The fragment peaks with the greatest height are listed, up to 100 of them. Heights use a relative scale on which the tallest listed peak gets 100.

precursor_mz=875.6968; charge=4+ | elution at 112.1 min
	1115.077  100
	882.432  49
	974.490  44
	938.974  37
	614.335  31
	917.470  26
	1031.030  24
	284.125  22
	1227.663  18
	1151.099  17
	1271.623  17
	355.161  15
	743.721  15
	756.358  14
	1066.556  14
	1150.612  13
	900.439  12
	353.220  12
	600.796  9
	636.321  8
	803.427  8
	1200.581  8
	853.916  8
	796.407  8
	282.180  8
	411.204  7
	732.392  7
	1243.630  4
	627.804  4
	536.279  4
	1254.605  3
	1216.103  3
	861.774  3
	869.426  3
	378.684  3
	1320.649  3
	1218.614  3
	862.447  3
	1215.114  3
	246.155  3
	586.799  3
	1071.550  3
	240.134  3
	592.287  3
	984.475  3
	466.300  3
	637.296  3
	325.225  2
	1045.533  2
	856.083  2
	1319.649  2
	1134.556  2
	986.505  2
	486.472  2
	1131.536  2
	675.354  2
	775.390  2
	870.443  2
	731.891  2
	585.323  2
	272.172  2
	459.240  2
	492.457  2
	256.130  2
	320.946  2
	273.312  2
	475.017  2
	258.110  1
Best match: VDLKEFANPGEAPAIAIGDEVEVYLDRVENAR
Match confidence: confident, 99%
Theoretical neutral mass: 3498.7631 Da
Bonds covered: 17 of 31
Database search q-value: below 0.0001
Precursor neutral mass: 3498.758 Da
Peak labels: 240.134 = internal-APA, 246.155 = y(2)+, 258.110 = internal-GEA, 282.180 = internal-PAI, 284.125 = internal-PGE, 353.220 = internal-APAI, 355.161 = internal-PGEA, 459.240 = b(8)++, 466.300 = internal-PAIAI, 536.279 = b(10)++, 585.323 = b(5)+, 592.287 = b(11)-NH3++, 600.796 = b(11)++, 627.804 = b(12)-NH3++, 636.321 = b(12)++, 731.891 = y(12)++, 732.392 = b(6)+, 743.721 = y(20)+++, 796.407 = y(13)++, 803.427 = b(7)+, 853.916 = y(14)++, 861.774 = y(24)+++, 882.432 = y(15)++, 900.439 = b(8)-NH3+, 917.470 = b(8)+, 938.974 = y(16)++, 974.490 = y(17)++, 1031.030 = y(18)++, 1066.556 = y(19)++, 1071.550 = b(10)+, 1115.077 = y(20)++, 1150.612 = y(21)++, 1200.581 = b(11)+, 1215.114 = y(22)++, 1243.630 = y(23)++, 1254.605 = b(12)-NH3+, 1271.623 = b(12)+

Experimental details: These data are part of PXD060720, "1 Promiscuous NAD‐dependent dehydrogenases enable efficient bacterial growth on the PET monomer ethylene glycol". The sample analysed here came from Paracoccus denitrificans SD1. Conditions of this sample: material: cells. The proteins underwent trypsin digestion. Note that the data were acquired on Orbitrap Exploris 480 with HCD fragmentation.